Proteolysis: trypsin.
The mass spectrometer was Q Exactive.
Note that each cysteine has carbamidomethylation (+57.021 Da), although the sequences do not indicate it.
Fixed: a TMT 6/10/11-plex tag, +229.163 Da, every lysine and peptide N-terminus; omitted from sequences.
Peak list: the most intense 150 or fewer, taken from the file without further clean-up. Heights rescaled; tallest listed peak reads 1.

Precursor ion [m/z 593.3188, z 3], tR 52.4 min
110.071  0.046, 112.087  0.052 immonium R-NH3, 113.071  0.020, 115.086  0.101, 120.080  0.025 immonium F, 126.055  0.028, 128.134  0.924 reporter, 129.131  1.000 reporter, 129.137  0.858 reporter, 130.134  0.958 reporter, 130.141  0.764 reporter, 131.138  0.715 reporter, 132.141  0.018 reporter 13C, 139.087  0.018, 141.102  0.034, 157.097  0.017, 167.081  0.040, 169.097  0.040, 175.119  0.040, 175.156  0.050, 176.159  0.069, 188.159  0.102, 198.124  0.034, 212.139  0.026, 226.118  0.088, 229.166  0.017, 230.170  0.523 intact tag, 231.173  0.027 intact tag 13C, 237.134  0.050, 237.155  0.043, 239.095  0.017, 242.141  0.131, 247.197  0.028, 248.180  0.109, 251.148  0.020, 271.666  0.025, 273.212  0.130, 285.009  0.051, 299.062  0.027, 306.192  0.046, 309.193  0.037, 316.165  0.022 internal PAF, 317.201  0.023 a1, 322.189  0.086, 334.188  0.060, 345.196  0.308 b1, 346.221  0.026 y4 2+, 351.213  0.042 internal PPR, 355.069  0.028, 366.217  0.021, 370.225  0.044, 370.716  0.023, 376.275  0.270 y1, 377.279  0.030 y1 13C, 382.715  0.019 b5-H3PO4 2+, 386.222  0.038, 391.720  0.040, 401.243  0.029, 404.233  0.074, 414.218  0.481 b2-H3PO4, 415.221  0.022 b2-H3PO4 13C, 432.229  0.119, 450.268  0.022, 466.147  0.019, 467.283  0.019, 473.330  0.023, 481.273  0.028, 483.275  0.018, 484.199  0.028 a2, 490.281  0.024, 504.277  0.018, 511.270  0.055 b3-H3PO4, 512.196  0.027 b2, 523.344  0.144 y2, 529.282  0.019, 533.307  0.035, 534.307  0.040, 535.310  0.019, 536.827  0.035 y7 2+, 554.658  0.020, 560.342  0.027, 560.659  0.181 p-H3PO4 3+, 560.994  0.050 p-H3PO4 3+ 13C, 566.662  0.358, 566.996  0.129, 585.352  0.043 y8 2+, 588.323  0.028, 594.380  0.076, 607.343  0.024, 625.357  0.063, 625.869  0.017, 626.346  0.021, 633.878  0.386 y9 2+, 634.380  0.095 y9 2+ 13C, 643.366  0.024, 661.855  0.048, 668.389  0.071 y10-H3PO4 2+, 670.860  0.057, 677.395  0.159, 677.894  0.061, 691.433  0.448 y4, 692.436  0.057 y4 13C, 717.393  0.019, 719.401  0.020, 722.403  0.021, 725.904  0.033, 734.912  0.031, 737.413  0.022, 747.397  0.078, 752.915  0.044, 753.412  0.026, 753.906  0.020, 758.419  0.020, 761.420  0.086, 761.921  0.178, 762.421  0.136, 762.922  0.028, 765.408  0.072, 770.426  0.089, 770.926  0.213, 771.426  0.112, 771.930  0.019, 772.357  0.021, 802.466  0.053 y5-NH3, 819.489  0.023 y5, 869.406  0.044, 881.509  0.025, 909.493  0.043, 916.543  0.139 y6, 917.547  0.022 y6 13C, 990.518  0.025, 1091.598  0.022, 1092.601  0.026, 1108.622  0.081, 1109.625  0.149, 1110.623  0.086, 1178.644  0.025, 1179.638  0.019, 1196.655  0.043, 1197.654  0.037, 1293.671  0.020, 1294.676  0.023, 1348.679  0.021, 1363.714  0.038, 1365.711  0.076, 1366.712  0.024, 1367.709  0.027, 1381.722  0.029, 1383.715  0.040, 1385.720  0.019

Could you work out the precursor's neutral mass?
First m/z − 1.00728, then × 3: 1776.935 Da.

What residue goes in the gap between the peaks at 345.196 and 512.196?
gap=167.000; residue=serine (S) with phosphorylation; residue mass=166.998

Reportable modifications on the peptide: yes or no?
Yes, the peptide bears phosphorylation on S2.

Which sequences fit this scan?
DS(+79.97)PPRPQPAFK
Estimated confidence: 99%

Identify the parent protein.
Reticulon-4 (RTN4, Q9NQC3), residues 14 to 24.